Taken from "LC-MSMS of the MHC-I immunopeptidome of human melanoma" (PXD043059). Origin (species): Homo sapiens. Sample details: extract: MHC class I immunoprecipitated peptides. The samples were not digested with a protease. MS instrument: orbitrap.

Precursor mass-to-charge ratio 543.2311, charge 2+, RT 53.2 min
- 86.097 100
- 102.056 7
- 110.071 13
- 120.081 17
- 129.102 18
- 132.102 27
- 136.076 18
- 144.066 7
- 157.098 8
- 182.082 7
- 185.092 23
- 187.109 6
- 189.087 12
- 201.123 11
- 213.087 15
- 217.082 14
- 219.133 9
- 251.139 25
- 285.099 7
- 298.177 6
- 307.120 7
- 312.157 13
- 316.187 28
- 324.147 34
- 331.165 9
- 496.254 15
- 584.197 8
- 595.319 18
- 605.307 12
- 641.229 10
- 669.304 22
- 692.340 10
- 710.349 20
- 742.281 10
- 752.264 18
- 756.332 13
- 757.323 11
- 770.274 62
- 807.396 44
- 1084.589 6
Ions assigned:
132.102	y1
219.133	y2
316.187	y3
324.147	b2
641.229	b5
770.274	b6
201.123	y2-H2O
298.177	y3-H2O
752.264	b6-H2O
742.281	a6
157.098	internal PS-CO
185.092	internal PS
86.097	Imm-L/I
102.056	Imm-E
110.071	Imm-H
Potential peptides:
- WHSDDEPSL	0.99
Mods: none; Precursor mass error: +1.4 ppm; Bond coverage: 5 of 8; Source protein: Alpha-ketoglutarate-dependent dioxygenase alkB homolog 3 (ALKBH3, Q96Q83); Neutral mass: 1084.448 Da; Residues whose order the peaks leave open: W1-H2, S3-D5